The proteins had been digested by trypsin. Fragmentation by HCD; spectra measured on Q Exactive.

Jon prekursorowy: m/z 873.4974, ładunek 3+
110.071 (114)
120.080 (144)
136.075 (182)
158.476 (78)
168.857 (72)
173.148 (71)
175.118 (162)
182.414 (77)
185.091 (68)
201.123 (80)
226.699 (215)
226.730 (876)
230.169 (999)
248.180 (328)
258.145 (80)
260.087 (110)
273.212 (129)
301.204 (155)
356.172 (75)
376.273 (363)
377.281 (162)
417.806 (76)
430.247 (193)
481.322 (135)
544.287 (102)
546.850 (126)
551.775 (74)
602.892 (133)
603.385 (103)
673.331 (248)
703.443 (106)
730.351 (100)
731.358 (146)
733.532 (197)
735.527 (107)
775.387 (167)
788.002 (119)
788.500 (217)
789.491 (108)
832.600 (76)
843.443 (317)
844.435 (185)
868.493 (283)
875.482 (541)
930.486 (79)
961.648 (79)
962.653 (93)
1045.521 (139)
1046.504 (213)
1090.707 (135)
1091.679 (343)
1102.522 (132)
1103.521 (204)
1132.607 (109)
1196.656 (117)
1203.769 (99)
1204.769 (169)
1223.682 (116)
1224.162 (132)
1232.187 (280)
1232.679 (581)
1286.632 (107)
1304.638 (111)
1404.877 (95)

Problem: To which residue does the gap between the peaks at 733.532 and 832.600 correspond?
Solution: The spacing of 99.068 matches valine (V), whose residue mass is 99.068.

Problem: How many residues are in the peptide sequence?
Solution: Peptide length = 18 residues.

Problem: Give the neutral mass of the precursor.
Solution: It is 2617.470 Da, since (m/z − 1.00728) × 3 gives that value.

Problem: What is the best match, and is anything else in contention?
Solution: [TMT6plex]-AENEGLSDGLSLIEEVK[TMT6plex]K[TMT6plex]
ID confidence: 0.99

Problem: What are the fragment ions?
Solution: 230.169 [whole tag], 376.273 [y1], 843.443 [b6], 673.331 [b4], 733.532 [y2], 430.247 [b2], 844.435 [b6 isotope], 377.281 [y1 isotope], 301.204 [b1], 1045.521 [b8], 481.322 [y4²⁺], 1090.707 [y5], 1102.522 [b9], 273.212 [a1], 260.087 [int. SDG], 544.287 [b3], 730.351 [b5], 1203.769 [y6], 962.653 [y4 isotope], 258.145 [int. GLS], 930.486 [b7], 961.648 [y4], 832.600 [y3]

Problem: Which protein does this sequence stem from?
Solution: Thylakoid lumenal 29 kDa protein, chloroplastic (TL29, P82281), residues 149 to 166 (not unique: other genes encoding it, 2).

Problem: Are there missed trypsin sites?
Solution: Yes; the enzyme missed 1, after K17.

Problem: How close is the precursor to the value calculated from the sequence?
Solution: The m/z should be 873.5000 in theory, so the error is -3.0 ppm.

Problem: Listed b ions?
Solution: b1, b2, b3, b4, b5, b6, b7, b8 and b9.